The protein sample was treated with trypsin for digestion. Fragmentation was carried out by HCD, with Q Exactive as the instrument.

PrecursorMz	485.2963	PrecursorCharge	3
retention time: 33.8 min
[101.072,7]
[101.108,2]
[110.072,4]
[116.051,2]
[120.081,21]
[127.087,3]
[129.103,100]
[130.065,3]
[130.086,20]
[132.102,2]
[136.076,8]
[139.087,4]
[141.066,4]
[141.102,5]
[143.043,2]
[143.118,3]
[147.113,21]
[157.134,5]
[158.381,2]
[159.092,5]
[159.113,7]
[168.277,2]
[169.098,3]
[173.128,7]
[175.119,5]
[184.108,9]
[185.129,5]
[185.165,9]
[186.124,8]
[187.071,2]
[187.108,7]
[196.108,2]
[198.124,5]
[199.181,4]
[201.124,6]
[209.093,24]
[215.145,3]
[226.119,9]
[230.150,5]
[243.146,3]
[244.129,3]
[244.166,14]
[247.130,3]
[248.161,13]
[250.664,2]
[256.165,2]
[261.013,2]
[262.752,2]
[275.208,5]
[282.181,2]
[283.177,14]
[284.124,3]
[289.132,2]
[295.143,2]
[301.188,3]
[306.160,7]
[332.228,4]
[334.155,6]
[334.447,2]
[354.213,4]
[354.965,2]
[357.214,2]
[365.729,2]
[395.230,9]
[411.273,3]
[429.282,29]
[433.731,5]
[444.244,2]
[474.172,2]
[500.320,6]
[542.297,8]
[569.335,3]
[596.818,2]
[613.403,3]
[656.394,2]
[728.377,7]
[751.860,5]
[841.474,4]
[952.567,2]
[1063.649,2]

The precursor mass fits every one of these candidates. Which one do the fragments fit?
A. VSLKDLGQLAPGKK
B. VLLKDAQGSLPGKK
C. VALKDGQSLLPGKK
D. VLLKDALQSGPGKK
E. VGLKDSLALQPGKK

Option: A; peptide: VSLKDLGQLAPGKK. b and y ion matches: 12 for A, 5 for B, 5 for C, 5 for D and 6 for E.

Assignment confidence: 99%
Assignments: imm Q at 101.072 | imm K at 101.108 | y1-H2O at 129.103 | y1-NH3 at 130.086 | y1 at 147.113 | a2 at 159.113 | b2-H2O at 169.098 | b2 at 187.108 | y4^2 at 215.145 | internal-APG at 226.119 | y5^2 at 250.664 | y2 at 275.208 | b3-H2O at 282.181 | internal-PGK at 283.177 | y3 at 332.228 | internal-APGK at 354.213 | b7^2 at 357.214 | y4-H2O at 411.273 | y4 at 429.282 | internal-SLKD at 444.244 | y5 at 500.320 | y11-NH3^2 at 569.335 | y6 at 613.403 | b6 at 656.394 | b8 at 841.474